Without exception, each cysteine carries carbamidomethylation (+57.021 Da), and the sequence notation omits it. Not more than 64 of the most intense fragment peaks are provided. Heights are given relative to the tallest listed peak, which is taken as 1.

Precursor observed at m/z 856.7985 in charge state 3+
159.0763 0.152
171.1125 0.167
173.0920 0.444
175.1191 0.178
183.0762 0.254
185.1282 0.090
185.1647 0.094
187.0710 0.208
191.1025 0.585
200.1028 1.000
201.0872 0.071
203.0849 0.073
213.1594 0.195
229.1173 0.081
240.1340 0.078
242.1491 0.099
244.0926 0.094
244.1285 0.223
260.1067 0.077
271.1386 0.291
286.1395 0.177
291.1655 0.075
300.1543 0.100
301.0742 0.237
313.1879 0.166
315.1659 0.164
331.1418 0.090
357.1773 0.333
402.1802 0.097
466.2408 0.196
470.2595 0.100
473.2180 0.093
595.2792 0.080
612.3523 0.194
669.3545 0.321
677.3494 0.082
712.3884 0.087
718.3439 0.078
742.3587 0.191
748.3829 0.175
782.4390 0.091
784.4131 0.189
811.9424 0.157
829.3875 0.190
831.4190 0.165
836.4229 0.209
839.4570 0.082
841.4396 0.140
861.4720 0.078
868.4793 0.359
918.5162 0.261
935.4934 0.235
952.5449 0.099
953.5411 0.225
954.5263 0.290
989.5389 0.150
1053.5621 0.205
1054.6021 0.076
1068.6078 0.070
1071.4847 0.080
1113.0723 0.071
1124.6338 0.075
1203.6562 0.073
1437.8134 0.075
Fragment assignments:
200.1028: b_2
191.1025: y_2
173.0920: y_2-H2O
868.4793: b_17++
357.1773: internal-QLD
669.3545: b_6
271.1386: internal-AAQ
183.0762: b_2-NH3
953.5411: b_19++
244.1285: y_3-H2O
286.1395: internal-VGE
313.1879: b_3
315.1659: y_4-H2O
811.9424: b_16++
470.2595: internal-LDQL
300.1543: internal-GEL
242.1491: internal-GLA
952.5449: b_9
402.1802: internal-AAQM
782.4390: b_7
331.1418: internal-AQM
839.4570: b_8
Peptide call: AQLDQLLGLAEKGVGELVAAQMAATA (fairly confident)
Mods: none; Chemical formula: C111H190N30O37S; Theoretical neutral mass: 2567.3629 Da; Mass error: +4.2 ppm; Bonds covered: 10 of 25; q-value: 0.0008
Looks chimeric with: LKKEDHDITDSPVSPSQLGGIIDLIASDAISGK, 4+, precursor 855.70. Ions: y_3 291.1655, y_7 677.3494, y_8 748.3829, y_9 861.4720

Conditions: Species listed for the study: Alteromonas macleodii and Ruegeria pomeroyi DSS-3. Protein extracts, tryptic digest; trap and C18 Reprosil-Gold nanoLC column, 190 min formic acid/acetonitrile gradient; Orbitrap Fusion, orbitrap MS1 at 240000 resolution, data-dependent ion-trap MS/MS, label-free. Recorded for this sample: strain: DSS-3; material: cells; medium: acetate. Proteolysis was carried out with trypsin. Data were collected on Orbitrap Fusion.